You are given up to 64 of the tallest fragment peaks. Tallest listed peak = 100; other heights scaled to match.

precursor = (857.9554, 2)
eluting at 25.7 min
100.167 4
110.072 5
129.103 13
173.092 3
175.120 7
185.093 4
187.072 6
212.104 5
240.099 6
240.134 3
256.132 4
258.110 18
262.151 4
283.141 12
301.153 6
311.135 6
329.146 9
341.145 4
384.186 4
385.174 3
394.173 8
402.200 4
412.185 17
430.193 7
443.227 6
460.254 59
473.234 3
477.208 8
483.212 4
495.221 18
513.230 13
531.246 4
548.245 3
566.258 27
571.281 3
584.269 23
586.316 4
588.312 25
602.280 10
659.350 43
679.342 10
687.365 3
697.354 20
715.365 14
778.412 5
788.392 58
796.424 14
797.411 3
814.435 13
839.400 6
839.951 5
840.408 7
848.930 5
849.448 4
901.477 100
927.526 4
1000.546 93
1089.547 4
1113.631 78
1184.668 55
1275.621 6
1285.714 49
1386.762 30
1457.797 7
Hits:
  EGAATTALVLEAQPTRS: 99%
PTMs: none
Mass error: +3.8 ppm
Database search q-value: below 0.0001
Protein: HD domain protein (DVU_2515, Q728T7)
Protein positions: 335-351
Taxon: Nitratidesulfovibrio vulgaris
Observed mass: 1713.896 Da
Order taken from the database: E1-G2, P14-T15, R16-S17
Interpreted peaks: 262.15 (y2); 460.25 (y4); 588.31 (y5); 659.35 (y6); 788.39 (y7); 901.48 (y8); 1000.55 (y9); 1113.63 (y10); 1184.67 (y11); 1285.71 (y12); 1386.76 (y13); 1457.80 (y14); 187.07 (b2); 258.11 (b3); 329.15 (b4); 430.19 (b5); 531.25 (b6); 602.28 (b7); 715.37 (b8); 814.44 (b9); 927.53 (b10); 443.23 (y4-NH3); 571.28 (y5-NH3); 240.10 (b3-H2O); 311.14 (b4-H2O); 412.19 (b5-H2O); 513.23 (b6-H2O); 584.27 (b7-H2O); 697.35 (b8-H2O); 796.42 (b9-H2O); 301.15 (a4); 402.20 (a5); 687.37 (a8); 849.45 (precursor-NH3²⁺); 173.09 (int AT)

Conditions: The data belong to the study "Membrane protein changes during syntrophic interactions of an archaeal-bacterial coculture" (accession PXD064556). Organisms in this study: Nitratidesulfovibrio vulgaris str. Hildenborough and Methanococcus maripaludis S2. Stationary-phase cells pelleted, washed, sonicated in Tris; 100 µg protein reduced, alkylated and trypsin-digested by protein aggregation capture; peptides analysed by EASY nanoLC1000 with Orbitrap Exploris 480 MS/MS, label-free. The sample: material: whole cells; medium: CCMA medium, anaerobic, 37 °C; time: stationary phase. Digestion was done with trypsin. Instrument and fragmentation method: Orbitrap Exploris 480, HCD.